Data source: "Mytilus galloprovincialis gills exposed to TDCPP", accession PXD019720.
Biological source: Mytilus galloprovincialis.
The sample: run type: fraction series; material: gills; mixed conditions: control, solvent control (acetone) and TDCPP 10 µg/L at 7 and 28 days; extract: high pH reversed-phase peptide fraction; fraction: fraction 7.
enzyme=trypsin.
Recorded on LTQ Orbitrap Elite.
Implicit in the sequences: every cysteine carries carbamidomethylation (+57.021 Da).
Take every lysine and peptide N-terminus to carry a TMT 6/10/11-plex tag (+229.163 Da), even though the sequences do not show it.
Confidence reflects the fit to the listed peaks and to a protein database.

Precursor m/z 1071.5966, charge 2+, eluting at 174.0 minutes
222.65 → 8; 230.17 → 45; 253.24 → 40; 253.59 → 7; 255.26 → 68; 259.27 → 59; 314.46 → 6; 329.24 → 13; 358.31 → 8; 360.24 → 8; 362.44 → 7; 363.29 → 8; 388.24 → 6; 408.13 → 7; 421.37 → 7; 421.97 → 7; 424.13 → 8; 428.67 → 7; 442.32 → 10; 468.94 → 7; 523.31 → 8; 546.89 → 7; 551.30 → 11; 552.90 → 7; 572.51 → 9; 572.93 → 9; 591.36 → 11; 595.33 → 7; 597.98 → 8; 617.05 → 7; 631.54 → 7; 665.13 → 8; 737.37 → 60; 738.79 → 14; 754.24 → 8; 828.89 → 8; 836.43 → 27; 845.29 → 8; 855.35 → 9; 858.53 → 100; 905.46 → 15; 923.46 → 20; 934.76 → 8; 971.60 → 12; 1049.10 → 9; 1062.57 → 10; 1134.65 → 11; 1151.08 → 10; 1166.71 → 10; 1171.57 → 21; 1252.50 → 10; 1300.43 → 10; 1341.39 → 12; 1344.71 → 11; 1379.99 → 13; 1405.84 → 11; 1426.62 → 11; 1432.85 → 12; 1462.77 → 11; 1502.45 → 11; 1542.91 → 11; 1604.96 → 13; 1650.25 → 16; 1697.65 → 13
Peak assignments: 591.36 y3 +SQK; 858.53 y6 +PGL; 971.60 y7 +L; 1405.84 y11; 388.24 b2 +GT; 551.30 b3 +Y; 737.37 b5 +AD; 836.43 b6 +V; 923.46 b7 +S; 1171.57 b9 +FT; 905.46 b7-18; 360.24 a2; 523.31 a3; 1062.57 precursor-18^2; 230.17 whole tag
Best candidate: GTYADVSFTLPGLSQK (firm)
Modifications: only the fixed ones
Elemental formula: C92[13C]8H158N20[15N]2O29
Calculated monoisotopic mass: 2141.1774 Da
Precursor mass error: +0.6 ppm
Matched intensity: 38%
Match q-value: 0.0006
Protein match: Tyrosine-protein kinase ephrin type A/B receptor-like domain-containing protein (MGAL_10B092396B, A0A8B6CB28)
Position in protein: 62-77
Stretches of unproven order: G1-T2, A4-D5, F8-T9, P11-L13, S14-K16